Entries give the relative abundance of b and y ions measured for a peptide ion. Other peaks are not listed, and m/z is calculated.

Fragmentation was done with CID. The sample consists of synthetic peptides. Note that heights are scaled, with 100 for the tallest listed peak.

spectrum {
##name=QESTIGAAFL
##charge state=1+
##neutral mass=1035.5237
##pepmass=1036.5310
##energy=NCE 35
Mass|Int. %|annotation
345.140|3|b3
350.207|1|y3
421.245|1|y4
446.188|2|b4
478.266|19|y5
559.272|20|b5
591.350|19|y6
616.294|5|b6
687.331|20|b7
692.398|11|y7
758.368|59|b8
779.430|12|y8
905.436|100|b9
908.472|1|y9
}

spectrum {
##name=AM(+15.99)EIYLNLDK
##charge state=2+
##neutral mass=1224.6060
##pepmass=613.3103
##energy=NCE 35
Mass|Int. %|annotation
219.080|18|b2
262.140|8|y2
348.122|23|b3
375.224|7|y3
461.206|32|b4
489.267|25|y4
504.274|1|y8^2
577.792|15|y9^2
602.351|25|y5
624.270|4|b5
737.354|17|b6
765.414|86|y6
851.397|6|b7
878.498|36|y7
964.481|8|b8
1007.541|100|y8
1079.508|9|b9
1154.576|1|y9
}

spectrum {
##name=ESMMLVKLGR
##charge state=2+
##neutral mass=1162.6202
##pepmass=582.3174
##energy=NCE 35
Mass|Int. %|annotation
175.119|4|y1
217.082|4|b2
232.140|13|y2
343.240|5|y6^2
345.224|33|y3
348.122|25|b3
408.760|8|y7^2
410.209|2|b7^2
473.319|72|y4
474.280|43|y8^2
479.163|7|b4
495.262|7|b9^2
517.796|33|y9^2
572.388|100|y5
592.247|4|b5
685.472|53|y6
691.315|22|b6
816.512|25|y7
819.410|5|b7
932.494|8|b8
947.553|9|y8
989.516|7|b9
1034.585|5|y9
}

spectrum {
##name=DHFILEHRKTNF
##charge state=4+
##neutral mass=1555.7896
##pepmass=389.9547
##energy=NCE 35
Mass|Int. %|annotation
127.050|1|b2^2
166.086|16|y1
200.584|1|b3^2
222.462|1|y5^3
253.093|18|b2
255.140|1|y4^2
257.126|1|b4^2
268.149|15|y6^3
280.129|1|y2
298.149|1|b7^3
311.163|3|y7^3
313.668|2|b5^2
333.190|2|y5^2
348.858|21|y8^3
350.182|5|b8^3
381.177|40|y3
392.881|2|b9^3
400.162|15|b3
401.720|24|y6^2
426.563|4|b10^3
435.575|11|y10^3
446.719|2|b7^2
466.241|100|y7^2
481.261|4|y11^3
509.272|2|y4
513.246|38|b4
522.783|56|y8^2
524.770|1|b8^2
579.325|5|y9^2
588.817|1|b9^2
626.330|4|b5
639.341|1|b10^2
652.859|1|y10^2
665.373|1|y5
696.363|1|b11^2
721.389|1|y11^2
755.372|3|b6
802.432|1|y6
931.474|1|y7
}

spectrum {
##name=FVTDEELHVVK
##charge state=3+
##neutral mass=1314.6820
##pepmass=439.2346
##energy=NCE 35
Mass|Int. %|annotation
147.113|1|y1
173.128|1|y3^2
241.658|1|y4^2
246.181|1|y2
247.144|8|b2
298.200|2|y5^2
345.250|1|y3
348.192|1|b3
362.721|1|y6^2
427.243|3|y7^2
463.219|1|b4
482.309|1|y4
484.756|2|y8^2
535.280|100|y9^2
535.761|100|b9^2
584.814|5|y10^2
585.295|5|b10^2
592.261|1|b5
595.393|1|y5
721.304|1|b6
724.435|1|y6
853.478|1|y7
968.505|1|y8
1070.515|1|b9
}

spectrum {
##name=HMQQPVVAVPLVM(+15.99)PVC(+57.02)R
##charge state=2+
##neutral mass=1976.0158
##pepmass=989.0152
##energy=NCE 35
Mass|Int. %|annotation
335.150|3|y2
397.165|8|b3
434.218|2|y3
446.229|2|b8^2
494.259|1|y8^2
525.224|67|b4
531.271|26|y4
544.289|3|b10^2
579.312|1|y10^2
600.832|2|b11^2
622.277|2|b5
628.846|1|y11^2
650.366|2|b12^2
678.306|21|y5
678.381|21|y12^2
721.345|16|b6
772.410|5|b14^2
777.375|10|y6
820.413|39|b7
854.966|16|y15^2
890.459|8|y7
891.451|44|b8
901.959|3|b16^2
920.486|14|y16^2
1086.580|46|y9
1087.572|22|b10
1157.617|54|y10
1200.656|3|b11
1256.685|26|y11
1299.724|15|b12
1355.754|5|y12
1446.760|16|b13
1452.807|100|y13
1580.865|19|y14
1642.881|2|b15
1708.924|10|y15
1802.911|3|b16
1839.964|2|y16
}

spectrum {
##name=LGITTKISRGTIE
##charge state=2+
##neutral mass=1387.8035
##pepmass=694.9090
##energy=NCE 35
Mass|Int. %|annotation
261.145|3|y2
284.197|4|b3
307.697|1|b6^2
362.192|1|y3
364.239|1|b7^2
385.245|7|b4
388.219|1|y7^2
419.214|2|y4
452.267|8|y8^2
486.292|13|b5
502.790|5|y9^2
514.317|3|b10^2
553.314|34|y10^2
564.840|21|b11^2
575.315|12|y5
609.856|16|y11^2
614.387|11|b6
621.382|37|b12^2
638.367|17|y12^2
662.347|65|y6
727.471|18|b7
775.431|100|y7
814.503|6|b8
903.526|52|y8
970.604|10|b9
1004.573|38|y9
1027.626|3|b10
1105.621|22|y10
1128.674|8|b11
1218.705|1|y11
1241.758|2|b12
1275.727|1|y12
}

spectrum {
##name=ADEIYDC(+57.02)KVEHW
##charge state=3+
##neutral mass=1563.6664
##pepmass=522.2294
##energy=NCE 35
Mass|Int. %|annotation
187.071|17|b2
205.097|4|y1
236.103|1|y3^2
316.114|14|b3
342.156|3|y2
349.685|2|y5^2
429.700|32|y6^2
471.199|3|y3
487.213|23|y7^2
547.745|1|b9^2
568.745|100|y8^2
592.261|3|b5
612.266|1|b10^2
625.287|39|y9^2
680.796|14|b11^2
689.808|76|y10^2
698.362|11|y5
707.288|4|b6
747.322|25|y11^2
858.393|1|y6
867.319|1|b7
973.420|1|y7
995.414|1|b8
1136.483|1|y8
1223.525|1|b10
1249.567|1|y9
}